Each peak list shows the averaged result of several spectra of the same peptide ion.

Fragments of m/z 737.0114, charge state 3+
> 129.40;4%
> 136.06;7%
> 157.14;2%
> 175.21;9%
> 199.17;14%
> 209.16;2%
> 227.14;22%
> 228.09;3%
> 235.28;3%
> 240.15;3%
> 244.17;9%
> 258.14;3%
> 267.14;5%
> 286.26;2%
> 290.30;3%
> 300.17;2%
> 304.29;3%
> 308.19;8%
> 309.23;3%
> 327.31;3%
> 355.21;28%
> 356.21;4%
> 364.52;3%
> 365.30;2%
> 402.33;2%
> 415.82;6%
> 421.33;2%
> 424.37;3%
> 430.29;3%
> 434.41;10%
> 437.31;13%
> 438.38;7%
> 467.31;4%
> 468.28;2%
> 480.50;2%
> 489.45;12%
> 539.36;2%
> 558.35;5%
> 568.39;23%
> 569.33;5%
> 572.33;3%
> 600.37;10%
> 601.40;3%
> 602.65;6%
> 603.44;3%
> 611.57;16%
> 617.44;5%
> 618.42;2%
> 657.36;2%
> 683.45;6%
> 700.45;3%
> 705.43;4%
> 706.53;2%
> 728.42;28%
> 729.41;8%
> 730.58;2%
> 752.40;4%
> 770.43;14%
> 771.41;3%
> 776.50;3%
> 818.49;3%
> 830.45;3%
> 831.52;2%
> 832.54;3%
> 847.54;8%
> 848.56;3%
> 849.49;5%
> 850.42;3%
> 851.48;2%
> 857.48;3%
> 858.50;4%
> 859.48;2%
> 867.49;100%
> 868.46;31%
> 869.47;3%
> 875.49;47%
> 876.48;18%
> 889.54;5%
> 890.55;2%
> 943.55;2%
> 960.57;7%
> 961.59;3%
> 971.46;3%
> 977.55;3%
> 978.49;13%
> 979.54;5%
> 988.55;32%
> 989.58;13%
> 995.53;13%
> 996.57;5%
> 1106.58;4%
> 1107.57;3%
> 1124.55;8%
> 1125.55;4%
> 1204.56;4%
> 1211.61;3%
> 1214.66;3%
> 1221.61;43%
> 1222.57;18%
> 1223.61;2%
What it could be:
1) AVHEYQFLPEQPSDTYER (near certain)
PTMs: none
Chemical formula: C99H141N25O33
Intensity explained: 68%
Annotation: 867.49: y7, 875.49: b7, 1221.61: y10, 988.55: b8, 868.46: y7 isotope, 728.42: b6, 568.39: y4, 1222.57: y10 isotope, 876.48: b7 isotope, 611.57: y10^2+, 770.43: y6, 995.53: y8, 978.49: y8-NH3, 989.58: b8 isotope, 437.31: b4, 434.41: y7^2+, 600.37: b5, 175.21: y1, 1124.55: y9, 847.54: a7, 729.41: b6 isotope, 308.19: b3, 136.06: imm. Y, 683.45: y5, 849.49: y7-H2O, 569.33: y4 isotope, 979.54: y8-NH3 isotope, 996.57: y8 isotope, 858.50: b7-NH3, 467.31: y3, 1125.55: y9 isotope, 752.40: y6-H2O, 977.55: y8-H2O, 771.41: y6 isotope, 601.40: b5 isotope, 304.29: y2, 857.48: b7-H2O, 1214.66: b10, 286.26: y2-H2O, 859.48: b7-NH3 isotope, 157.14: y1-H2O

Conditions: The analysed material came from Zea mays. Tandem mass spectra were obtained by HCD. Low-resolution MS/MS; allow 0.5 m/z on fragment masses.